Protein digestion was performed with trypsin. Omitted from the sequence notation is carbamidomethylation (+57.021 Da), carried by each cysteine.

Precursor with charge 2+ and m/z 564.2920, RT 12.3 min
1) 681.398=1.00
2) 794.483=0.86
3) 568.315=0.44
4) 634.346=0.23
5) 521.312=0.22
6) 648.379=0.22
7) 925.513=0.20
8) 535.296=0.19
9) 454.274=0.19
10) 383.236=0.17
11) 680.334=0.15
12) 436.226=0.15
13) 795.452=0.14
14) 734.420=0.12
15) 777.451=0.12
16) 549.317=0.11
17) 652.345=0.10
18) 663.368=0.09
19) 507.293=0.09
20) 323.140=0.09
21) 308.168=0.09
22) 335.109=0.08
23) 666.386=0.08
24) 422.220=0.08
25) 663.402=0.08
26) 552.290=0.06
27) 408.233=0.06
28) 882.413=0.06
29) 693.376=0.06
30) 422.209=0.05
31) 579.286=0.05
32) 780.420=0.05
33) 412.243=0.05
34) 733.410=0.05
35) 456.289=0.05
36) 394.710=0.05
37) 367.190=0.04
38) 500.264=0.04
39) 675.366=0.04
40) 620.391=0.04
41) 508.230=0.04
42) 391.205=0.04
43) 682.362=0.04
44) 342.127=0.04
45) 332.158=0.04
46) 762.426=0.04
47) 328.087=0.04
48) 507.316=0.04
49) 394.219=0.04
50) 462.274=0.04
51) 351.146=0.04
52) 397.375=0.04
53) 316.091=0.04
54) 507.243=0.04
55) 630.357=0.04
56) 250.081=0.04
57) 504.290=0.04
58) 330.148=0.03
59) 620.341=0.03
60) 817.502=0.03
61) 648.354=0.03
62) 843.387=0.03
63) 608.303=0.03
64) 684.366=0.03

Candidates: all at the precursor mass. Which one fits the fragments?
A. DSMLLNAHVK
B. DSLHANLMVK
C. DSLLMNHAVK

Best fit: A

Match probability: 0.99
Annotated peaks: 308.17 int. AHV | 316.09 b3-H2O | 332.16 int. SML | 383.24 y3 | 422.21 int. NAHV | 436.23 int. LNAH | 454.27 y4 | 568.32 y5 | 681.40 y6 | 777.45 y7-NH3 | 794.48 y7 | 882.41 b8 | 925.51 y8